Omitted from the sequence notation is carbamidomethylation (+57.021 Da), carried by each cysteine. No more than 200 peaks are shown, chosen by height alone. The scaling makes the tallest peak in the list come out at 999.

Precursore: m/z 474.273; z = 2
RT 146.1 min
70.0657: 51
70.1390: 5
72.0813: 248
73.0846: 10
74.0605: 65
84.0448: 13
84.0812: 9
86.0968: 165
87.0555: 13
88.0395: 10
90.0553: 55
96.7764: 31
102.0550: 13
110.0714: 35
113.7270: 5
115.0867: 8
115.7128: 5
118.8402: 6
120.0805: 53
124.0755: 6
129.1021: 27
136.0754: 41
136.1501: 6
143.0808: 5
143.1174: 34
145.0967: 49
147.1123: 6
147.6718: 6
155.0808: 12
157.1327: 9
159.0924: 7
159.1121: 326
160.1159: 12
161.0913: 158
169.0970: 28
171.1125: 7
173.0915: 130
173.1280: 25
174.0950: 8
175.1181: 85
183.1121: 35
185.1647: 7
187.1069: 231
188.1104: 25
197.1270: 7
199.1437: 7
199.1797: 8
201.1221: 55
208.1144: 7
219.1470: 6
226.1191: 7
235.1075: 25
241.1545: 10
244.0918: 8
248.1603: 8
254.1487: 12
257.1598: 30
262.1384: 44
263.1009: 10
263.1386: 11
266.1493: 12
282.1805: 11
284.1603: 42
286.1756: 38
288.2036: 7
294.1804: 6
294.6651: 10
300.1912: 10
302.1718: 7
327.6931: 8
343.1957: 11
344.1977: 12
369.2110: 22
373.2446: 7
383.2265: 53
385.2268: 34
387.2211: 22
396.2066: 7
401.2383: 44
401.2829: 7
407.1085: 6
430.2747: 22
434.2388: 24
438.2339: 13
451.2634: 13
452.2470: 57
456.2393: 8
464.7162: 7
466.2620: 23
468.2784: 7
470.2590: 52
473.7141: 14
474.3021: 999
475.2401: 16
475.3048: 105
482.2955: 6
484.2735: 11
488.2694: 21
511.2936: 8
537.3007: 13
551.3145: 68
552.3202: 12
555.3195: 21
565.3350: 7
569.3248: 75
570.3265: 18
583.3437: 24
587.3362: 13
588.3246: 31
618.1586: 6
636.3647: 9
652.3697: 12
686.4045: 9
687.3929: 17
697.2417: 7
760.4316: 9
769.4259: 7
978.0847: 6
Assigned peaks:
| m/z | ion |
|---|---|
| 90.0553 | y1 +A |
| 161.0913 | y2 +A |
| 262.1384 | y3 +T |
| 187.1069 | b2 +SV |
| 286.1756 | b3 +V |
| 387.2211 | b4 +T |
| 488.2694 | b5 +T |
| 587.3362 | b6 +V |
| 686.4045 | b7 +V |
| 143.0808 | y2-H2O |
| 343.1957 | y4-H2O |
| 169.0970 | b2-H2O |
| 369.2110 | b4-H2O |
| 470.2590 | b5-H2O |
| 569.3248 | b6-H2O |
| 159.1121 | a2 |
| 145.0967 | internal TA-CO |
| 155.0808 | internal TA-H2O |
| 173.0915 | internal TA |
| 173.1280 | internal VT-CO |
| 183.1121 | internal VT-H2O |
| 199.1437 | internal VV |
| 201.1221 | internal VT |
| 282.1805 | internal VVT-H2O |
| 284.1603 | internal VTT-H2O |
| 300.1912 | internal VVT |
| 302.1718 | internal VTT |
| 401.2383 | internal VVTT |
| 72.0813 | immonium V |
| 74.0605 | immonium T |
| 73.0846 | immonium V 13C |
| 160.1159 | a2 13C |
| 174.0950 | internal TA 13C |
| 188.1104 | b2 13C |
| 570.3265 | b6-H2O 13C |
Ranked matches:
1. SVVTTVVTAA: 0.99
Modifications: none; Chemical formula: C41H74N10O15; Calculated monoisotopic mass: 946.5335 Da; Bond coverage: 8 of 9; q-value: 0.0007; Specificity: one end was not made by the enzyme; Stretches of unproven order: S1-V2

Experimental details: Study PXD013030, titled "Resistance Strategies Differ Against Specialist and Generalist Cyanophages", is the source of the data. The peptides come from proteins digested with trypsin. Acquisition details: instrument Q Exactive, fragmentation HCD.